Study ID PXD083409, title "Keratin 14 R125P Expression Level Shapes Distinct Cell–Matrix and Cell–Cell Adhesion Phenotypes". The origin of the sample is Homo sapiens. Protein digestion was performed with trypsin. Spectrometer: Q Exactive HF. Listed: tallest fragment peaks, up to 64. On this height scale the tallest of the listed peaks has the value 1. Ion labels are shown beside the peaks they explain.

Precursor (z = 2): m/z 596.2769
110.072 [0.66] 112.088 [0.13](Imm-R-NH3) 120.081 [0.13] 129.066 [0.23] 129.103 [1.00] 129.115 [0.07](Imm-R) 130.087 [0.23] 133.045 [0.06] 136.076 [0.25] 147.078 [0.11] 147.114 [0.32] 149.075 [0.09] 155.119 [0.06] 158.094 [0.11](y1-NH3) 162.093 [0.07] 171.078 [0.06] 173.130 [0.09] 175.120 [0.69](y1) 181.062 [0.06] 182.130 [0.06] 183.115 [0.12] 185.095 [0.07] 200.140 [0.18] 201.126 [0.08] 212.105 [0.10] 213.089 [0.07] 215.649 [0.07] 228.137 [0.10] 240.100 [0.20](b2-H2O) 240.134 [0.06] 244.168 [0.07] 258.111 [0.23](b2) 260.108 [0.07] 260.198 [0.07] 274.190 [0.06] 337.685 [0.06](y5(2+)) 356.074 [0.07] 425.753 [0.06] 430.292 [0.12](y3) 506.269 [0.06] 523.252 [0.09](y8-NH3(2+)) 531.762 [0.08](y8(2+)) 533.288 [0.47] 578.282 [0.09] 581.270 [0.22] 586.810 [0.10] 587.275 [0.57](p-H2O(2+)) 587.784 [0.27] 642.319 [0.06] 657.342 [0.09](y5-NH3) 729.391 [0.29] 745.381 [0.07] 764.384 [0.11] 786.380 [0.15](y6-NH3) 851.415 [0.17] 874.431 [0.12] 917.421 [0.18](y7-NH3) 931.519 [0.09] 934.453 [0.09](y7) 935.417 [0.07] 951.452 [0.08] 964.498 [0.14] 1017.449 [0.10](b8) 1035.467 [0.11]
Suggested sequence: [Acetyl]-SQMEEDVRR
Match probability: 0.90
Modified residues: acetylation on the N-terminus
Elemental formula: C46H78N16O19S
Calculated monoisotopic mass: 1190.5350 Da
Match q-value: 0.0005
Observed mass: 1190.539 Da
Order not shown by the fragments: M3-E4, E5-D6, V7-R8